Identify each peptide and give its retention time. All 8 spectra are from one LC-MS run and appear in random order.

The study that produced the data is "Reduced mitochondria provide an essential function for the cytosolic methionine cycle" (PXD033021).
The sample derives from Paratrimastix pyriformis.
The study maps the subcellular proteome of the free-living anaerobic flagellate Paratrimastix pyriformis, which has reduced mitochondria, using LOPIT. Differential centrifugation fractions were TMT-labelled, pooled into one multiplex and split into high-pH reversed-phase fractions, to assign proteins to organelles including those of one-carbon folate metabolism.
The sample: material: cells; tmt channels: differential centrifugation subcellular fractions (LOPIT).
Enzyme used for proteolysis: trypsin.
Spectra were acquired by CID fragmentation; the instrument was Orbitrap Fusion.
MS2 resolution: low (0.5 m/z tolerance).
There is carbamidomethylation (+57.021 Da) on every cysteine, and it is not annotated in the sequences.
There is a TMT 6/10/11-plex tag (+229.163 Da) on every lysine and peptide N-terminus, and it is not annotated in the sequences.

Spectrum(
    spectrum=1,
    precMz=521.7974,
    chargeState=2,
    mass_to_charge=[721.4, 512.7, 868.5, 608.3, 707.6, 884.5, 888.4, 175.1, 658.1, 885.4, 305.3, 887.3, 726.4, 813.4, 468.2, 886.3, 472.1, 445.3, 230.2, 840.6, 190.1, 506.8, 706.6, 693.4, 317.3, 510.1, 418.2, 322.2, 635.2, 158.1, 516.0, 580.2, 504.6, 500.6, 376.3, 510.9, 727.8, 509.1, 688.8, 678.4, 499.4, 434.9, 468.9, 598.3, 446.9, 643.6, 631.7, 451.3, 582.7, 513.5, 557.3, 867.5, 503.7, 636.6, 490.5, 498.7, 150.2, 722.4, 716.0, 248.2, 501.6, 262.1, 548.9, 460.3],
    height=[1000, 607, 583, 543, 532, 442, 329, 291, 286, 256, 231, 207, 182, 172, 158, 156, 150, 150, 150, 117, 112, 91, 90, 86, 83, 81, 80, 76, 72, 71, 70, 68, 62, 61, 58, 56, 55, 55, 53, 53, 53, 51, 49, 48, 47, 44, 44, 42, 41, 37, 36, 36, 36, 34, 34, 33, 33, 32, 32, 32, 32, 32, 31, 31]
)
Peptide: SGAYLFR (near certain, 98%)
Assignments: 721.4 b5, 512.7 precursor-H2O 2+, 868.5 b6, 608.3 b4, 175.1 y1, 726.4 y6, 445.3 b3, 693.4 a5, 317.3 b1, 418.2 y3-NH3, 322.2 y2, 158.1 y1-NH3, 598.3 y4, 722.4 b5 13C
Elution time: 76.7 minutes

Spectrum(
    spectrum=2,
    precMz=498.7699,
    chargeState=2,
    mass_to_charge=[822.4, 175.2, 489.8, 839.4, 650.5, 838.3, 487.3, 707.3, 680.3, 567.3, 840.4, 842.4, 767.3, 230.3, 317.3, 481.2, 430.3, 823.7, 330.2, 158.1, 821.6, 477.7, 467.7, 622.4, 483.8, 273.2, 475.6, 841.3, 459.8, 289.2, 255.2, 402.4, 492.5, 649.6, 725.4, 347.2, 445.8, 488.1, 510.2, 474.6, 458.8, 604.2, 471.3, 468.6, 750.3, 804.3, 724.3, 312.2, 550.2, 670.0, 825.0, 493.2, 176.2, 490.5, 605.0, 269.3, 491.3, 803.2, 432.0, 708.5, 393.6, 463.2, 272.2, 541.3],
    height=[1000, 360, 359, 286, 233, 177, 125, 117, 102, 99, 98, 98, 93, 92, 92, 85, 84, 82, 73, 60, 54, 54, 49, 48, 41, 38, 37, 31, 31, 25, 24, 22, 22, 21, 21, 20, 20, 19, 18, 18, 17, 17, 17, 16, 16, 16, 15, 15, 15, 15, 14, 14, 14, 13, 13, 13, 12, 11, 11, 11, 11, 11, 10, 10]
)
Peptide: SLGYGDR (near certain, 99%)
Assignments: 822.4 b6, 175.2 y1, 489.8 precursor-H2O 2+, 650.5 b4, 487.3 b3, 707.3 b5, 680.3 y6, 567.3 y5, 317.3 b1, 430.3 b2, 330.2 y3-NH3, 158.1 y1-NH3, 622.4 a4, 273.2 y2-NH3, 289.2 a1, 402.4 a2, 347.2 y3, 708.5 b5 13C
Elution time: 50.8 minutes

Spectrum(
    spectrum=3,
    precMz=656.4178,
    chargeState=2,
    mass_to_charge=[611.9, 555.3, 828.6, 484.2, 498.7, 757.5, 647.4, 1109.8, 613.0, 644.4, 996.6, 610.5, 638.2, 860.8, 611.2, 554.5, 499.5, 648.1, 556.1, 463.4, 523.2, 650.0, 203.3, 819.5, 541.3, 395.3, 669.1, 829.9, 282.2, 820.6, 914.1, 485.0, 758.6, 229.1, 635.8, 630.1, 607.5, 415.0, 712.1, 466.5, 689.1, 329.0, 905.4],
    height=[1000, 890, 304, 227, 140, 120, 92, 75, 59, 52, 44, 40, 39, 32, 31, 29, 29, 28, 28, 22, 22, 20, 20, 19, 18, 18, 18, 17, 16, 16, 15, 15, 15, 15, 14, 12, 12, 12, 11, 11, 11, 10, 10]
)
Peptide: VIAMIAPAILA (near certain, 99%)
Assignments: 555.3 y6, 828.6 b6, 484.2 y5, 757.5 b5, 647.4 precursor-H2O 2+, 1109.8 b9, 644.4 b4, 996.6 b8, 556.1 y6 13C, 758.6 b5 13C
Elution time: 180.9 minutes

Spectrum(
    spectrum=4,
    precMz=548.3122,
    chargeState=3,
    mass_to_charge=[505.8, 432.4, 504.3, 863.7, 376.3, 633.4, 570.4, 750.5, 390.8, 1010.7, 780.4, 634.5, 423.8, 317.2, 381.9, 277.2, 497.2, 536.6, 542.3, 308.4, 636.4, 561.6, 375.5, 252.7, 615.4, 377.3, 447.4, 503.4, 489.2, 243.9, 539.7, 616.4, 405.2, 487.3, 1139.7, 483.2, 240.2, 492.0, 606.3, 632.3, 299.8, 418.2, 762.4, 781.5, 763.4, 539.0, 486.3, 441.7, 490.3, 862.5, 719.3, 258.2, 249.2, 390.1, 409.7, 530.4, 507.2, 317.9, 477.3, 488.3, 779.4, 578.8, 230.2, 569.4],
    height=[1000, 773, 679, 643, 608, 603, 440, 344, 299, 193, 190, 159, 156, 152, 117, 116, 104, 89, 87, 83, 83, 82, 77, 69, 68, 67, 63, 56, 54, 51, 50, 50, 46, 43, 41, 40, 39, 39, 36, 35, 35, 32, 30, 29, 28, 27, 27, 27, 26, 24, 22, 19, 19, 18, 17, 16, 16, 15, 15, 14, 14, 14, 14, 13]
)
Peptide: STAFNLFEQK (near certain, 99%)
Assignments: 505.8 b7 2+, 432.4 b6 2+, 504.3 y2 or y6 2+, 863.7 b6, 376.3 y1, 633.4 y3, 570.4 b8 2+, 750.5 b5, 390.8 y4 2+, 1010.7 b7, 780.4 y4, 317.2 b1, 542.3 precursor-H2O 3+, 636.4 b4, 561.6 b8-H2O 2+, 252.7 y2 2+, 615.4 y3-H2O, 377.3 y1 13C, 447.4 y5 2+, 489.2 b3, 487.3 y2-NH3, 1139.7 b8, 418.2 b2, 762.4 y4-H2O, 781.5 y4 13C, 486.3 y2-H2O, 488.3 y2-NH3 13C
Elution time: 114.1 minutes

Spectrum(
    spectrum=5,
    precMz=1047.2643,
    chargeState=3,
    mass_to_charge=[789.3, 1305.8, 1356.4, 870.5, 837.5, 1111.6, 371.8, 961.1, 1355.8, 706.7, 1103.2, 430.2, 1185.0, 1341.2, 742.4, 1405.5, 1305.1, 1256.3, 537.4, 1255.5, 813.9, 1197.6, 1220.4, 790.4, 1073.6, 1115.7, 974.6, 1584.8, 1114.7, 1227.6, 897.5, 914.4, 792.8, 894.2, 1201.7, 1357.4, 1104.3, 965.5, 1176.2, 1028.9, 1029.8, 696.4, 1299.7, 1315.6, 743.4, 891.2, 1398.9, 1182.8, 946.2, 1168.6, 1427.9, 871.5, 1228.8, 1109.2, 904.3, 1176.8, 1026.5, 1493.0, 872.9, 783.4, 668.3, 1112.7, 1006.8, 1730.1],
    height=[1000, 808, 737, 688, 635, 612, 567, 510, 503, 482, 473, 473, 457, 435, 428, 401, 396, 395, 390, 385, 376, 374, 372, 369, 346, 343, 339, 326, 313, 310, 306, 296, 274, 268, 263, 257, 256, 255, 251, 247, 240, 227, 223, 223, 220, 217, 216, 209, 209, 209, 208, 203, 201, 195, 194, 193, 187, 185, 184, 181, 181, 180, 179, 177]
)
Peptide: TVPFDANVQILEGDALITVGDKPIR (near certain, 99%)
Assignments: 789.3 b5, 371.8 y4 2+, 1355.8 y23 2+, 430.2 b2, 742.4 y4, 1405.5 y24 2+, 790.4 b5 13C, 1073.6 b8, 1114.7 y8, 1227.6 y9, 914.4 y6, 792.8 y13 2+, 1201.7 b9, 1176.2 y20 2+, 743.4 y4 13C, 1427.9 b11, 1228.8 y9 13C, 904.3 y23 3+ or y15-H2O 2+, 783.4 y13-H2O 2+
Elution time: 149.2 minutes

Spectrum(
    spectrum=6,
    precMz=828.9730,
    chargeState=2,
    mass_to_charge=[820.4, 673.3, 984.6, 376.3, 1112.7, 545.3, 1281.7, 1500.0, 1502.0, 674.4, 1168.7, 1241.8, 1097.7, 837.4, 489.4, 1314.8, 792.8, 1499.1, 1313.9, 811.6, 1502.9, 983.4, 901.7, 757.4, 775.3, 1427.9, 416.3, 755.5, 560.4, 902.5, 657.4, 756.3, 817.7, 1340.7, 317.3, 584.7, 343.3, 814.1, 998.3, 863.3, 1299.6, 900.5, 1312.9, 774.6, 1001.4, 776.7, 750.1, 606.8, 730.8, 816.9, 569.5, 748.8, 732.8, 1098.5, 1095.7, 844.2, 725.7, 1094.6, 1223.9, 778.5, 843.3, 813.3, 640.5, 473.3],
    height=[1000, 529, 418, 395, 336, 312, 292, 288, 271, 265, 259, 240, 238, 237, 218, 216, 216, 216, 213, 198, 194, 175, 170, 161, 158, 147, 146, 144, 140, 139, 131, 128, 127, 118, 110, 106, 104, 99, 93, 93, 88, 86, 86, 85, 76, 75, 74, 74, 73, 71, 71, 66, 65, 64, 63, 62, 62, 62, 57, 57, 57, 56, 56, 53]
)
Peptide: SVEQFYNALK (near certain, 99%)
Assignments: 673.3 b4, 984.6 y6, 376.3 y1, 1112.7 y7, 545.3 b3, 1281.7 b9, 1168.7 b8, 1241.8 y8, 1097.7 b7, 837.4 y5, 489.4 y2, 983.4 b6, 416.3 b2, 560.4 y3, 657.4 y4-NH3, 1340.7 y9, 317.3 b1, 1095.7 y7-NH3, 1094.6 y7-H2O, 1223.9 y8-H2O
Elution time: 114.9 minutes

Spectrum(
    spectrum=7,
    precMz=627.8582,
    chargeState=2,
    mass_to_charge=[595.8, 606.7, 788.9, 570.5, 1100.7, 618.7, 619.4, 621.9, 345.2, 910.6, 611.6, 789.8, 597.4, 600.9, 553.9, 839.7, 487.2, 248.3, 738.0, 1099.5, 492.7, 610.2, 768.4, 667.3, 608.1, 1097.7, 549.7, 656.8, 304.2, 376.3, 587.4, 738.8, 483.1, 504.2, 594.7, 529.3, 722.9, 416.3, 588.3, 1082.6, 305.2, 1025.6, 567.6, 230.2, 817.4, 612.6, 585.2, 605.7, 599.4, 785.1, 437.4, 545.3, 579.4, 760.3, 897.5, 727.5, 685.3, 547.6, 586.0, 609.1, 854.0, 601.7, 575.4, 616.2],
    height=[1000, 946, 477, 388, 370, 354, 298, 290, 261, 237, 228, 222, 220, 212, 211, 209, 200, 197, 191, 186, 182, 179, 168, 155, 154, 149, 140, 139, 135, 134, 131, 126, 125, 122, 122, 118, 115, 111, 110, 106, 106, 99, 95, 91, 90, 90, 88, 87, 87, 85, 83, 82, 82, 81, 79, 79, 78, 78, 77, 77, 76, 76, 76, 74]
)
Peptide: DAATYQK (near certain, 99%)
Assignments: 618.7 precursor-H2O 2+, 345.2 b1, 910.6 y6, 487.2 b3, 768.4 y4, 667.3 y3, 376.3 y1, 504.2 y2, 416.3 b2
Elution time: 52.5 minutes

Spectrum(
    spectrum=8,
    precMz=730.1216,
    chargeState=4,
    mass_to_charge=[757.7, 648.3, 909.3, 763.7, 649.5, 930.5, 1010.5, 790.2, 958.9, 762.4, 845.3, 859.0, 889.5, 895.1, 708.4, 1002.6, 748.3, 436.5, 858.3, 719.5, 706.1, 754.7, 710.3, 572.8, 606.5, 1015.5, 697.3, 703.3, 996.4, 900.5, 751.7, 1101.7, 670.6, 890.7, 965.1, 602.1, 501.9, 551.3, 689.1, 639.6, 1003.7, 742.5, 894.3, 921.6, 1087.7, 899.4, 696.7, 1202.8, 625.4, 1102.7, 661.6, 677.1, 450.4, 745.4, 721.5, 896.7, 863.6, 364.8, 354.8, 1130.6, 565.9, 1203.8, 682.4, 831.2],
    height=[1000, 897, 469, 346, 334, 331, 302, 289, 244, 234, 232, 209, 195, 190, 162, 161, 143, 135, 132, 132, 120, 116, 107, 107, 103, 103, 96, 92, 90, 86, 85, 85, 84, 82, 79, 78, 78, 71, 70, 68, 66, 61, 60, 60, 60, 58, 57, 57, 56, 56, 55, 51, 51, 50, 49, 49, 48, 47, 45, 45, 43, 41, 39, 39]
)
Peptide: PINATYLVTHADYVACHNPGYVGR (near certain, 99%)
Assignments: 757.7 b18 3+, 648.3 y6, 909.3 y16 2+, 763.7 b12 2+, 649.5 y6 13C, 930.5 b15 2+, 1010.5 b16 2+, 790.2 y14 2+, 958.9 y17 2+, 762.4 y7, 845.3 b13 2+, 889.5 b6, 708.4 b5-H2O, 1002.6 b7, 858.3 y15 2+, 719.5 b17 3+, 706.1 b11 2+, 754.7 y13 2+ or b12-H2O 2+, 572.8 y15 3+, 1015.5 y18 2+, 1101.7 b8, 670.6 b10 2+, 890.7 b6 13C, 551.3 y5, 1003.7 b7 13C, 899.4 y8, 1202.8 b9, 625.4 b4, 1102.7 b8 13C, 450.4 y8 2+, 1130.6 y10, 565.9 y10 2+, 1203.8 b9 13C
Elution time: 105.8 minutes